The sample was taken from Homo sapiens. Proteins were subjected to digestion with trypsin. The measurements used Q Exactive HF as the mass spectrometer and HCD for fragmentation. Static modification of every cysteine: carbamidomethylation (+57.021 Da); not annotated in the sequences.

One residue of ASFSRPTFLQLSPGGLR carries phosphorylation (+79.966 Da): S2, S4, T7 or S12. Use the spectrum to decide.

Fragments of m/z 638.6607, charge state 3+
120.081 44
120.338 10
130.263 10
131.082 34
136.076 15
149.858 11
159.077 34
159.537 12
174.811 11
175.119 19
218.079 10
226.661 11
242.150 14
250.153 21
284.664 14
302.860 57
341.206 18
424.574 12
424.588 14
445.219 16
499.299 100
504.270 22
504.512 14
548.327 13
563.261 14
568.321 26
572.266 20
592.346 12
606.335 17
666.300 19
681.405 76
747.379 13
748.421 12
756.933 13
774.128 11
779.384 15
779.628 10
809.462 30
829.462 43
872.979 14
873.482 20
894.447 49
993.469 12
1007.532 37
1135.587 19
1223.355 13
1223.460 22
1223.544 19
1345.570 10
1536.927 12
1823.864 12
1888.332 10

Site assignment: S12 (ASFSRPTFLQLS[+79.9663]PGGLR). Judged by b9++ at 504.270, b8 at 894.447 and b9 at 1007.532, the fit is to S12 and not to T7. Placement on S12 fits b9++ at 504.270, b8 at 894.447 and b9 at 1007.532; placement on S4 does not. S12 accounts for b2 at 159.077, b8 at 894.447 and b9 at 1007.532, which S2 cannot do.

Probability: 99%
Annotation:
| m/z | ion |
|---|---|
| 120.081 | immonium F |
| 131.082 | a2 |
| 159.077 | b2 |
| 175.119 | y1 |
| 242.150 | internal-LQ |
| 250.153 | y5++ |
| 284.664 | y6-H3PO4++ |
| 341.206 | y7-H3PO4++ |
| 445.219 | y8-H2O++ |
| 499.299 | y5 |
| 504.270 | b9++ |
| 568.321 | y6-H3PO4 |
| 666.300 | y6 |
| 681.405 | y7-H3PO4 |
| 747.379 | b7 |
| 779.384 | y7 |
| 809.462 | y8-H3PO4 |
| 829.462 | y15-H3PO4++ |
| 872.979 | y16-H3PO4++ |
| 873.482 | y16-H3PO4++ M+1 |
| 894.447 | b8 |
| 1007.532 | b9 |
| 1135.587 | b10 |